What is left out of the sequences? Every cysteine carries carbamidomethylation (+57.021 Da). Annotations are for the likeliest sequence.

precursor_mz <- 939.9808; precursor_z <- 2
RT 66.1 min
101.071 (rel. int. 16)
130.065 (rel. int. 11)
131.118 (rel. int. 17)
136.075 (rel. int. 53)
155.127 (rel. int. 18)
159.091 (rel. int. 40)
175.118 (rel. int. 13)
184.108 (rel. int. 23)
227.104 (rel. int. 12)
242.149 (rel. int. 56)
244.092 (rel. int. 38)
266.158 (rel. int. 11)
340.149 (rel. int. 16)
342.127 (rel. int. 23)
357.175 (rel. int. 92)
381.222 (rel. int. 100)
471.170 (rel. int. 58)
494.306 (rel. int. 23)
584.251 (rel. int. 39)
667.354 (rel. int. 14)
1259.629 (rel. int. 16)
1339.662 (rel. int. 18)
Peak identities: y1 +K[Label:13C(6)15N(2)] 155.127; y3 +PE 381.222; y4 +I 494.306; b2 +LQ 242.149; b3 +D 357.175; y2-H2O 266.158; b3-NH3 340.149; internal-PE 227.104; internal-QD 244.092; internal-PED 342.127; internal-PEDE 471.170; internal-PEDEI 584.251; immonium Q 101.071
Top hit: LQDLAGGIFPEDEIPEK[Label:13C(6)15N(2)]
Probability correct: 85%
Also possible: none of these (15%)
Chemical formula: C78[13C]6H131N17[15N]2O29
Calculated mass: 1877.9502 Da
Precursor mass error: -1.7 ppm
Protein match: Ribosomal RNA processing protein 1 homolog A (RRP1, P56182)
Organism: Homo sapiens

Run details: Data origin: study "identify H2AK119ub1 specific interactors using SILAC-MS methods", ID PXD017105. The analysed material came from Homo sapiens. The sample: strain: HEK293T; material: nuclear extract pull-down; extract: mononucleosome pull-down, in-gel digest; bait: H2AK119ub1 mononucleosome and unmodified H2A mononucleosome mixed. Digestion enzyme: trypsin. The instrument in this experiment was Q Exactive; ions were fragmented by HCD.